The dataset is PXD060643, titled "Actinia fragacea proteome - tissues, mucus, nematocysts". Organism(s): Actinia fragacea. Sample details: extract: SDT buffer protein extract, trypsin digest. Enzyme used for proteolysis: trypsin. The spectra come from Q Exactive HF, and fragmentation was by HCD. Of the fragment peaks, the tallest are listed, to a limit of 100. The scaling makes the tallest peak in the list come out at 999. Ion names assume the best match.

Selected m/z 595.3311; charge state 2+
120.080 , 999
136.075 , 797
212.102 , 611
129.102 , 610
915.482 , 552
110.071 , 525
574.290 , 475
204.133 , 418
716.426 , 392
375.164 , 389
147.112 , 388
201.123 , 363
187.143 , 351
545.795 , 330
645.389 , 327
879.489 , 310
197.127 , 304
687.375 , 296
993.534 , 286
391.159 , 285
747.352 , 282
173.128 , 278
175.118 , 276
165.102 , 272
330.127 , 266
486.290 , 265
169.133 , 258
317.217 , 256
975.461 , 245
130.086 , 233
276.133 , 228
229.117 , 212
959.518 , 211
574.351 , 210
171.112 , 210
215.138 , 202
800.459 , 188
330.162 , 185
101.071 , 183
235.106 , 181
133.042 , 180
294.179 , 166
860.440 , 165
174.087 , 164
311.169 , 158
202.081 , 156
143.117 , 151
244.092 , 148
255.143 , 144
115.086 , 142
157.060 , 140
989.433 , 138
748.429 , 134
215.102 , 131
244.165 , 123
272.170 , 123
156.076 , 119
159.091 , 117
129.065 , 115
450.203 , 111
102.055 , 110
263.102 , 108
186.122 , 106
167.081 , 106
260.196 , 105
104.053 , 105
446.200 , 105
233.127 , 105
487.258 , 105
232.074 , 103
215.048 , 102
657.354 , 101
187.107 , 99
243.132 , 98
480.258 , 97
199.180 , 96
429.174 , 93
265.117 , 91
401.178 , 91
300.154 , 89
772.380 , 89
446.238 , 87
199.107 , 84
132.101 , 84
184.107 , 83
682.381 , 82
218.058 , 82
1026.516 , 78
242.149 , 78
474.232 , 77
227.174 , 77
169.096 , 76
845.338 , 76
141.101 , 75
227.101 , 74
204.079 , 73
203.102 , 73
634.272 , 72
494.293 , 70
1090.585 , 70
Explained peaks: y1-18 (129.10), y1-17 (130.09), Y immonium (136.08), y1 (147.11), a2 (169.13), y2-18 (186.12), y2-17 (187.11), b2 (197.13), y2 (204.13), b3 (311.17), y3 (317.22), PNY internal (375.16), PNYA internal (446.20), a4 (446.24), b4 (474.23), y11^2+ (545.80), y6 (574.35), y7 (645.39), y8 (716.43), y9 (879.49), y10 (993.53), b11-17 (1026.52), y11 (1090.59)
Putative peptide: VPNYAAGSIIGK
Probability: 0.99
Modified residues: none; Molecular formula: C54H88N14O16; Precursor error: -2.2 ppm; Explained intensity: 31%; Bond coverage: 9 of 11; Protein: RNA-binding protein Nova-1-like isoform X1 (LOC116301726, A0A6P8IIV0); Residues: 57-68; Precursor neutral mass: 1188.648 Da